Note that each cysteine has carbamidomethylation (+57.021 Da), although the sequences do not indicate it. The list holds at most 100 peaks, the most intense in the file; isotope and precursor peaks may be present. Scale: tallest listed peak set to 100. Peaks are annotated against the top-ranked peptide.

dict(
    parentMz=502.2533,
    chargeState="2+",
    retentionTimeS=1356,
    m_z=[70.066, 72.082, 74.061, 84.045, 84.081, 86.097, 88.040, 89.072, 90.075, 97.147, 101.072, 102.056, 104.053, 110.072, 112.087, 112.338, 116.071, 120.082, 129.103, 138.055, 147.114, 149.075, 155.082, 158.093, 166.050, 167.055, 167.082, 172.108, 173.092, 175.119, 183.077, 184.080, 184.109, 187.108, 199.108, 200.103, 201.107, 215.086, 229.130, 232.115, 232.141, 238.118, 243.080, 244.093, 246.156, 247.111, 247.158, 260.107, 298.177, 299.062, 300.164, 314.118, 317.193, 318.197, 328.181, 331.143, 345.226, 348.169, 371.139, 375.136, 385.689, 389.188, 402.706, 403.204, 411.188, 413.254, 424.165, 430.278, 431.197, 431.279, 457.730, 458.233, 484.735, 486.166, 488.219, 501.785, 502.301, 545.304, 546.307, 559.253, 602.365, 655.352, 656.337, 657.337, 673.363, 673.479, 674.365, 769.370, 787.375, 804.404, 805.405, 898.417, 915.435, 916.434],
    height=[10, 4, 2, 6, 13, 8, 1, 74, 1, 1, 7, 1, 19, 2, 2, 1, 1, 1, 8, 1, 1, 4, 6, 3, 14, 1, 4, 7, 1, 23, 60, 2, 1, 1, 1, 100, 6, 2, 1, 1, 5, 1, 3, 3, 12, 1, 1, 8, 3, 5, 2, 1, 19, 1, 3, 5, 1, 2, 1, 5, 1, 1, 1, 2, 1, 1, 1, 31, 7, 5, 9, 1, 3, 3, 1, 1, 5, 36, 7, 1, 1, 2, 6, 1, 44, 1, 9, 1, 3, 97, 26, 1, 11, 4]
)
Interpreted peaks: b2 200.10 | y7 804.40 | b2-NH3 183.08 | y6 673.36 | y5 545.30 | y4 430.28 | y7 iso1 805.41 | y1 175.12 | Imm-M 104.05 | y3 317.19 | y2 246.16 | y8-NH3 915.44 | y8-H2O++ 457.73 | y6 iso1 674.37 | int. QM 260.11 | Imm-L/I 86.10 | a2 172.11 | y5 iso1 546.31 | Imm-Q 101.07 | y6-NH3 656.34 | Imm-Q-NH3 84.05 | b2 iso1 201.11 | b3 331.14 | int. MQD 375.14 | y4 iso1 431.28 | y8-NH3 iso1 916.43 | int. QD 244.09 | y7-NH3 787.38 | y6-H2O++ 328.18 | y1-NH3 158.09 | y6-H2O 655.35 | y3-NH3 300.16 | Imm-R-NH3 112.09 | b2-NH3 iso1 184.08 | y2-NH3 229.13 | y7++ 402.71 | y6-NH3 iso1 657.34 | y8-H2O++ iso1 458.23 | y3 iso1 318.20 | int. MQDL 488.22 | y2 iso1 247.16 | b3-NH3 314.12 | y4-NH3 413.25 | Imm-D 88.04
Candidate: AQMQDLAAR
Certainty: 99%
Runners-up: none
Chemical formula: C40H70N14O14S; Matched intensity: 74%; Bond coverage: 7 of 8; Source protein: ABC transporter related protein (Pden_0034, A1AY07); Residues: 177-185; Measured neutral mass: 1002.492 Da; Residues the ladder does not order: A1-Q2

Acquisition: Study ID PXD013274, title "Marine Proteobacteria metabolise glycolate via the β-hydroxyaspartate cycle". In terms of species, the sample is from Paracoccus denitrificans PD1222. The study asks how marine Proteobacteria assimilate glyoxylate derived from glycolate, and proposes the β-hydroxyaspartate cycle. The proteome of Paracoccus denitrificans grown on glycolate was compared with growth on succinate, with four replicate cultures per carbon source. Experimental condition: strain: PD1222; material: cells; time: mid-exponential phase; extract: SDS lysate, tryptic peptides (SP3). Protease: trypsin. Spectra were acquired on Q Exactive.